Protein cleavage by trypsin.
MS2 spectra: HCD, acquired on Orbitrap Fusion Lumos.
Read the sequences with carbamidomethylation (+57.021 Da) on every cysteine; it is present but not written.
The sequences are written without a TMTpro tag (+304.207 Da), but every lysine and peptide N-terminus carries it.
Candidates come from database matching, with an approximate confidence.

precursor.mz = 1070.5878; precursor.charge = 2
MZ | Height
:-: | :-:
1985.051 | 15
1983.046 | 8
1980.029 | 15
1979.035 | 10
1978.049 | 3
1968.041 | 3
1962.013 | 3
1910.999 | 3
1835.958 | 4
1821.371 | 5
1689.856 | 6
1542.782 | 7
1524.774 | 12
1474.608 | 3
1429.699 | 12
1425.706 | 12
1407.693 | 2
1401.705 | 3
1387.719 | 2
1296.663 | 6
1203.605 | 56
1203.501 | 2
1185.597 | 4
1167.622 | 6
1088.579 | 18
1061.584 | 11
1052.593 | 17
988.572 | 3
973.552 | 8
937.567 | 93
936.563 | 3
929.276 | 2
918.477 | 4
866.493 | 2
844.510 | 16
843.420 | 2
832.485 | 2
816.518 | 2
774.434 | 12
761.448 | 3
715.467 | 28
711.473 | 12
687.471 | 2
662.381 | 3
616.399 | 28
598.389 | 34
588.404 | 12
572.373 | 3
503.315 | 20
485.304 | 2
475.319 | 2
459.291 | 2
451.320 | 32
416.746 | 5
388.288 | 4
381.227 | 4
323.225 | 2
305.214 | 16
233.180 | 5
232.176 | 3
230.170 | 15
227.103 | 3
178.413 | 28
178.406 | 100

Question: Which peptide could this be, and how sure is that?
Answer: PTIVEEDDPELFK
Confidence in the match: high, 99%

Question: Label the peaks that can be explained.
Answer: [(227.10, "internal PE"), (305.21, "intact tag"), (451.32, "y1"), (475.32, "a2"), (485.30, "b2-H2O"), (503.32, "b2"), (588.40, "a3"), (598.39, "y2"), (616.40, "b3"), (687.47, "a4"), (711.47, "y3"), (715.47, "b4"), (816.52, "a5"), (844.51, "b5"), (937.57, "y5"), (973.55, "b6"), (1052.59, "y6"), (1061.58, "p-H2O++"), (1088.58, "b7"), (1167.62, "y7"), (1185.60, "b8-H2O"), (1203.61, "b8"), (1296.66, "y8"), (1401.71, "a10"), (1407.69, "y9-H2O"), (1425.71, "y9"), (1429.70, "b10"), (1524.77, "y10"), (1542.78, "b11"), (1689.86, "b12")]

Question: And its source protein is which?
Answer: DnaJ homolog subfamily C member 8 (DNAJC8, O75937), residues 147 to 159.

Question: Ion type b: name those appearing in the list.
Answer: b2, b3, b4, b5, b6, b7, b8, b10, b11 and b12.